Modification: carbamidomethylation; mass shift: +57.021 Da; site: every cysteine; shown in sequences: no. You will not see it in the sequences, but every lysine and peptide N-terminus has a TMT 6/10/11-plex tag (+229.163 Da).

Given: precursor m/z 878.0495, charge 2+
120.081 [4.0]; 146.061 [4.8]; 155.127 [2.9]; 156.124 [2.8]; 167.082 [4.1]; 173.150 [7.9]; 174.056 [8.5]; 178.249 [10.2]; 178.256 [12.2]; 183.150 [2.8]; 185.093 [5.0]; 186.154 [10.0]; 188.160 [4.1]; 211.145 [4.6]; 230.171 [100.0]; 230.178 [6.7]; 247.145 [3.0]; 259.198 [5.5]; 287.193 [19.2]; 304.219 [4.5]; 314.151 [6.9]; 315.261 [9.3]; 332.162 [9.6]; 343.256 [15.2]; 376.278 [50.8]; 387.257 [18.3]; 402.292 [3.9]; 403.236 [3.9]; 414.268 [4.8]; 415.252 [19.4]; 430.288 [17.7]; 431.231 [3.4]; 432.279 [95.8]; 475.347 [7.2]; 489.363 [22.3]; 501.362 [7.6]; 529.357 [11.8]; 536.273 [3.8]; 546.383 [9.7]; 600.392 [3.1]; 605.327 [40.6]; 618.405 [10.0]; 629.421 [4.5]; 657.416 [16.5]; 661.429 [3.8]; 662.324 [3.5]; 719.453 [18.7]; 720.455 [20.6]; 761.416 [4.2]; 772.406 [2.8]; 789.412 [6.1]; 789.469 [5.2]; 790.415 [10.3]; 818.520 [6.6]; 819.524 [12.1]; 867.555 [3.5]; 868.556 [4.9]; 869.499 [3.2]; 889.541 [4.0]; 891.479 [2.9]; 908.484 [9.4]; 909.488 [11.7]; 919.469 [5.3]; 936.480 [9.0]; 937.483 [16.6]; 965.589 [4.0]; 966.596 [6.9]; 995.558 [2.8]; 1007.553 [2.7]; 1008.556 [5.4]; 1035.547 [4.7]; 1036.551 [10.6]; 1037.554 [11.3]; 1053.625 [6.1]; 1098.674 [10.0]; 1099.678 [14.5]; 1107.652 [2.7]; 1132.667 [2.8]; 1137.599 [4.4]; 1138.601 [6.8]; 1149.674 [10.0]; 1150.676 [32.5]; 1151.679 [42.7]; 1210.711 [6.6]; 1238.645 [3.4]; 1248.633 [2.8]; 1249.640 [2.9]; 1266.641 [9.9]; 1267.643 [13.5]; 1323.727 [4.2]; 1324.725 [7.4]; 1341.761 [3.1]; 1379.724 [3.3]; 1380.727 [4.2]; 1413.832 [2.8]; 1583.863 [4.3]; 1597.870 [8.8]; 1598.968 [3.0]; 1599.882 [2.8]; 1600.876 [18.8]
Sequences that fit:
- LSVQPLVENAVK (firm)
Formula: C74[13C]8H141N17[15N]2O22 | Theoretical neutral mass: 1754.0708 Da | Precursor mass error: +7.8 ppm | Share of listed intensity explained: 26% | Bond coverage: 9 of 11 | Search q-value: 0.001 | Protein's organism: Desulfitobacterium hafniense
Labelled peaks:
ion	m/z
y1 +K	376.278
y2 +V	475.347
y3 +A	546.383
y5 +EN	789.469
y8 +PLV	1098.674
b1 +L	343.256
b2 +S	430.288
b3 +V	529.357
b4 +Q	657.416
b6 +PL	867.555
a1	315.261
a2	402.292
a3	501.362
a4	629.421
cleaved tag	230.171

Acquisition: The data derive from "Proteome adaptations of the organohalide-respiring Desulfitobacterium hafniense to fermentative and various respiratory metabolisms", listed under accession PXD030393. Organism: Desulfitobacterium hafniense DCB-2. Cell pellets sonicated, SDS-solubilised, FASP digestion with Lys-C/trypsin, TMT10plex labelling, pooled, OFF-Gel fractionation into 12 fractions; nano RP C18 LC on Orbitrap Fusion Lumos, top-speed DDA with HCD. Recorded for this sample: strain: DCB-2; material: cells; extract: OFF-Gel peptide fraction; fraction: 07. The digest was prepared with trypsin. Spectra were recorded on Orbitrap Fusion Lumos using HCD fragmentation.